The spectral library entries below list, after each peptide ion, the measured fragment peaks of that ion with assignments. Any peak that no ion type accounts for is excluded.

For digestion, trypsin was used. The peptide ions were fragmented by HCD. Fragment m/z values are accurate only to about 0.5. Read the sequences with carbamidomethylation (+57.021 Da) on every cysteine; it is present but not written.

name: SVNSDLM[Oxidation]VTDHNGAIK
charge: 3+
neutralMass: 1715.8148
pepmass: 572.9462
peak_list:
  1101.50: 5  # y10
  955.42: 8  # y9 13C
  954.47: 17  # y9
  856.41: 8  # y8 13C
  855.43: 31  # y8
  640.20: 4  # y6 13C
  639.29: 15  # y6
  551.26: 5  # y10^2
  502.22: 10  # y5
  260.08: 7  # y2
  187.11: 18  # b2
  159.05: 100  # a2
  147.11: 7  # y1
Match probability: 99%

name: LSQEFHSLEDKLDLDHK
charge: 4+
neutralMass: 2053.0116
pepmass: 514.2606
peak_list:
  1313.67: 12  # y11 13C
  1312.60: 23  # y11
  1112.52: 11  # y9
  829.38: 17  # b7
  741.30: 11  # y6 13C
  740.38: 53  # y6
  725.27: 26  # b6-NH3 or y12^2
  722.34: 16  # y6-H2O
  627.22: 53  # y5
  512.23: 16  # y4
  494.30: 13  # y4-H2O
  399.21: 20  # y3
  284.16: 100  # y2
  266.08: 53  # y2-H2O
  201.04: 25  # b2
  173.12: 44  # a2
  147.11: 24  # y1
Match probability: 99%